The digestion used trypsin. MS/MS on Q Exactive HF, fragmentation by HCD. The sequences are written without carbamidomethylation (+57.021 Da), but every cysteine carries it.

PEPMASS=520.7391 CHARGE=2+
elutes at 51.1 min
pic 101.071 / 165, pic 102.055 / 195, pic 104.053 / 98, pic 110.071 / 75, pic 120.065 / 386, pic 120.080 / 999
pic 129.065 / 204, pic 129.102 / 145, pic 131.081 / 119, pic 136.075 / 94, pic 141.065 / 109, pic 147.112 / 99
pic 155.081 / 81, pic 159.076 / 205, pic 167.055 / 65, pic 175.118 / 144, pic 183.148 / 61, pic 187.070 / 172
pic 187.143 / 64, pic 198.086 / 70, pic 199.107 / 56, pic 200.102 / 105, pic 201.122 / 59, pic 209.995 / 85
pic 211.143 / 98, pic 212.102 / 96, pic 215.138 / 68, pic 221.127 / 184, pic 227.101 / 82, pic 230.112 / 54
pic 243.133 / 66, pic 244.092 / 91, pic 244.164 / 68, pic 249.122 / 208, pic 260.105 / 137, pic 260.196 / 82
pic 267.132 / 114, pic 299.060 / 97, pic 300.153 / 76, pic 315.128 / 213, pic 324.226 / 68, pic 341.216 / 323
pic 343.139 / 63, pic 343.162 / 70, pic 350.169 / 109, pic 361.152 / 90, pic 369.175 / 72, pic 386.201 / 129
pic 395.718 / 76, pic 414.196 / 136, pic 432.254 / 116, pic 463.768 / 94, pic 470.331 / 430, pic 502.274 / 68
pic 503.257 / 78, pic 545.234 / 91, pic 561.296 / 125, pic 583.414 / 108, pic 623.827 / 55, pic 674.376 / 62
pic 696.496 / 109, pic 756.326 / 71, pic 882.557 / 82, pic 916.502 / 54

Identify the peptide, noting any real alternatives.
1. AGADVMQTFT [0.99]

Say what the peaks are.
101.07 → a(2)+
102.06 → y(1)-H2O+
104.05 → M immonium
120.07 → y(1)+
120.08 → F immonium
129.07 → b(2)+
200.10 → b(3)+
244.09 → int. GAD
249.12 → y(2)-H2O+
267.13 → y(2)+
315.13 → b(4)+
343.14 → int. MQT-H2O
350.17 → y(3)-H2O+
361.15 → int. MQT
386.20 → a(5)+
414.20 → b(5)+
545.23 → b(6)+
756.33 → b(8)-H2O+